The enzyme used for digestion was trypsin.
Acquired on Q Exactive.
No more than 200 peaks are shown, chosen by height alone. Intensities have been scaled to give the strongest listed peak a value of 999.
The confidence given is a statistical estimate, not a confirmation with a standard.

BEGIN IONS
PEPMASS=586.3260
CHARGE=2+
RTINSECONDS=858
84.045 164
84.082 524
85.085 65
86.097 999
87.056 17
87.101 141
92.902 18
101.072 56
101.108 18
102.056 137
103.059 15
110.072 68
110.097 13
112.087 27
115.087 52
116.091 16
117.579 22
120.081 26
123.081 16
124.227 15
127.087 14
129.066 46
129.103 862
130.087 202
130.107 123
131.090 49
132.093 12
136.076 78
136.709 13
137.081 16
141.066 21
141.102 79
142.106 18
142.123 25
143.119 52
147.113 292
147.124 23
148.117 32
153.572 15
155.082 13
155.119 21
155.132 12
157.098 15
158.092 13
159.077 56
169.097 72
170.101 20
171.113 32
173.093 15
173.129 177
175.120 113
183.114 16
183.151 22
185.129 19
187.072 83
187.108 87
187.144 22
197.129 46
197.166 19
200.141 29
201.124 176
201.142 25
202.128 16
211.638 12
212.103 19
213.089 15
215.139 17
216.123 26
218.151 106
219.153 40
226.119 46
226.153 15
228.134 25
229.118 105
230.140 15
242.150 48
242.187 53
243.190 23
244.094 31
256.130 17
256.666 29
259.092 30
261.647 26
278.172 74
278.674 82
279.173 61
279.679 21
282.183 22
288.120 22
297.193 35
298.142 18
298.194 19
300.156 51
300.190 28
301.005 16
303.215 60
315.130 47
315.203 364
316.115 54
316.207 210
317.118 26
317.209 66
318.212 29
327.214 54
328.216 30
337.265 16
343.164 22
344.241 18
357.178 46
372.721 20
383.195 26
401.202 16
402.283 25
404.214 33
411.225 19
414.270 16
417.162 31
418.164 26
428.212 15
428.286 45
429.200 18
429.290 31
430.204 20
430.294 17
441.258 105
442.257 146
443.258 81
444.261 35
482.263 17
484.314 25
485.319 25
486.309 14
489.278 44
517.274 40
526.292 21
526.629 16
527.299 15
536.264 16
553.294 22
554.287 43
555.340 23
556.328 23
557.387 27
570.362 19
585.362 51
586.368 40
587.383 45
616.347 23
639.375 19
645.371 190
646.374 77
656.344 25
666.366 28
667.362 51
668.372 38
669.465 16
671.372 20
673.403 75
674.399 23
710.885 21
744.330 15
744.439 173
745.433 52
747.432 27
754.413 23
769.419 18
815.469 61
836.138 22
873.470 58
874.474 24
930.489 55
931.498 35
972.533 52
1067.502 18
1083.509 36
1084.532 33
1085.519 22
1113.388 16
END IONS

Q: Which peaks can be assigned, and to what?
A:
| m/z | ion |
|---|---|
| 147.113 | y1+ +K |
| 303.215 | y2+ +R |
| 489.278 | y4+ +AD |
| 645.371 | y6+ +GV |
| 744.439 | y7+ +V |
| 372.721 | y7++ |
| 815.469 | y8+ +A |
| 930.489 | y9+ +D |
| 129.066 | b2+ +GA |
| 242.150 | b3+ +L |
| 357.178 | b4+ +D |
| 428.212 | b5+ +A |
| 754.413 | b9+ |
| 129.103 | y1-H2O+ |
| 130.087 | y1-NH3+ |
| 101.072 | a2+ |
| 228.134 | internal AVG |
| 300.156 | internal ALD |
| 343.164 | internal DAVG |
| 84.082 | imm. K-NH3 |
| 86.097 | imm. L/I |
| 101.108 | imm. K |
| 112.087 | imm. R-NH3 |
| 85.085 | imm. K-NH3 isotope |
| 87.101 | imm. L/I isotope |
| 130.107 | y1-H2O+ isotope |
| 131.090 | y1-NH3+ isotope |
| 132.093 | y1-NH3+ 2nd isotope |
| 148.117 | y1+ isotope |
| 646.374 | y6+ isotope |
| 931.498 | y9+ isotope |

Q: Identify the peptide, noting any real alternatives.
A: GALDAVGVADRK (confident)